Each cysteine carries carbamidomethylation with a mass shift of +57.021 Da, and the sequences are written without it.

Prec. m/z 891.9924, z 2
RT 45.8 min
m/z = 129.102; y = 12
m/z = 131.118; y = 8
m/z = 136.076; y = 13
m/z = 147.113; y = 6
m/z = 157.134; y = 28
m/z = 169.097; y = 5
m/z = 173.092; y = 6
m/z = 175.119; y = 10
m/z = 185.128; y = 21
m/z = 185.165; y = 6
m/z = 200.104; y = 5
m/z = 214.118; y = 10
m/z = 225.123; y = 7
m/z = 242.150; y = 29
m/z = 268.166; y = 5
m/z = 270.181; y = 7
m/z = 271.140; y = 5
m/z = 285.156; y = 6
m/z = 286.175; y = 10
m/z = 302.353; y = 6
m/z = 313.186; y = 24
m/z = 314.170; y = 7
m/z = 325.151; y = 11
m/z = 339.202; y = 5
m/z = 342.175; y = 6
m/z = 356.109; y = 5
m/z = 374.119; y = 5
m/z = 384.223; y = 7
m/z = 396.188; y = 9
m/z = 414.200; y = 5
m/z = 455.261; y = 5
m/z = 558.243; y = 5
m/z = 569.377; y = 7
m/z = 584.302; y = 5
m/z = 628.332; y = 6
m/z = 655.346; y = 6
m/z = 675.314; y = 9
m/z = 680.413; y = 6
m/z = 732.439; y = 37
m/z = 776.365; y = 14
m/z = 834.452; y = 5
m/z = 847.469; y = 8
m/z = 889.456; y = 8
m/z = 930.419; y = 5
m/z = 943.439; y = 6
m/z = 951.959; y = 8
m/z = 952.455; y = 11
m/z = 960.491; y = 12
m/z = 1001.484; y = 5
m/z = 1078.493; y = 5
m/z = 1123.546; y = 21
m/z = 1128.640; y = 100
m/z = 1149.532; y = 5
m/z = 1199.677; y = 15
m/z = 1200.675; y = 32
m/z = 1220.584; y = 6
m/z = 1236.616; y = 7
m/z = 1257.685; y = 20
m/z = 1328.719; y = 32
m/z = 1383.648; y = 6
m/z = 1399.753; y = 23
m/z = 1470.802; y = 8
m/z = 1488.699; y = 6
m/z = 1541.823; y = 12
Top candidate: LQAAAAEPAIDYPALLR
Match probability: 99%
Mods: none | Share of listed intensity explained: 58% | Order not fixed by the main ion series: L1-Q2, P8-I10, P13-L16
Fragment matches: 136.076: imm Y, 157.134: internal AI-28, 169.097: internal PA, 175.119: y1, 185.128: internal AI, 200.104: internal QA, 214.118: internal AAA, 225.123: b2-17, 242.150: b2, 271.140: internal QAA, 285.156: internal AAAA, 313.186: b3, 342.175: internal QAAA, 384.223: b4, 455.261: b5, 569.377: y5, 655.346: b7, 732.439: y6, 847.469: y7, 1128.640: y10, 1257.685: y11, 1328.719: y12, 1399.753: y13, 1470.802: y14, 1541.823: y15

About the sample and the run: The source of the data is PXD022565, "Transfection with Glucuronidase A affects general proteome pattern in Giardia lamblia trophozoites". The sample was obtained from Giardia duodenalis assemblage B. Sample conditions: strain: WBC6; material: trophozoites; genotype: wild type (untransfected); medium: modified TYI-S-33. The sample was digested using trypsin. Mass spectrometer: Q Exactive HF. Fragmentation method: HCD.